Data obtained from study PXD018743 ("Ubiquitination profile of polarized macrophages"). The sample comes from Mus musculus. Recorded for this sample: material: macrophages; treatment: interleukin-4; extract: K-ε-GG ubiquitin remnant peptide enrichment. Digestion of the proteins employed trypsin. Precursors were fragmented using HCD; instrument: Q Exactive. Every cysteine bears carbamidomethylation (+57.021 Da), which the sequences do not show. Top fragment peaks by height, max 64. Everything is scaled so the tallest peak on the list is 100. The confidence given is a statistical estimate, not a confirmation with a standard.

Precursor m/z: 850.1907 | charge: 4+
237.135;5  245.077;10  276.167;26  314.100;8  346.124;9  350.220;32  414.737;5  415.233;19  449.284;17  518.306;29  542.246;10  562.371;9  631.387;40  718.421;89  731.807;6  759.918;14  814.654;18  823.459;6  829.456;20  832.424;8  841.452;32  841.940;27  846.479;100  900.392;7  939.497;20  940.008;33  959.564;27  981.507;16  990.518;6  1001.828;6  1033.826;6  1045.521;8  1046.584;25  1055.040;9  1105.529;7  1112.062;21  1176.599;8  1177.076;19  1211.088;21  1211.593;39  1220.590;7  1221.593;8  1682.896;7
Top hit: LVHVLNM(ox)VTGTVHTYPVTEDESLQSLK(gg)TR
Estimated confidence: 99%
Elemental formula: C147H241N41O49S
Error: -0.3 ppm
From protein: Inhibitor of nuclear factor kappa-B kinase subunit beta (Ikbkb, O88351)
Measured neutral mass: 3396.734 Da
Interpreted peaks:
237.135;5 [internal VH]  245.077;10 [internal ED]  276.167;26 [y2]  314.100;8 [none]  346.124;9 [internal TED]  350.220;32 [b3]  414.737;5 [y6-H2O^2+]  415.233;19 [y6-NH3^2+]  449.284;17 [b4]  518.306;29 [y3]  542.246;10 [internal PVTED]  562.371;9 [b5]  631.387;40 [y4]  718.421;89 [y5]  731.807;6 [none]  759.918;14 [b14^2+]  814.654;18 [none]  823.459;6 [b7]  829.456;20 [y6-NH3]  832.424;8 [b15-H2O^2+]  841.452;32 [b15^2+]  841.940;27 [none]  846.479;100 [y6]  900.392;7 [none]  939.497;20 [b17^2+]  940.008;33 [none]  959.564;27 [y7]  981.507;16 [b18-NH3^2+]  990.518;6 [none]  1001.828;6 [none]  1033.826;6 [none]  1045.521;8 [none]  1046.584;25 [y8]  1055.040;9 [none]  1105.529;7 [none]  1112.062;21 [b20^2+]  1176.599;8 [b21^2+]  1177.076;19 [none]  1211.088;21 [b22-H2O^2+]  1211.593;39 [b22-NH3^2+]  1220.590;7 [none]  1221.593;8 [none]  1682.896;7 [none]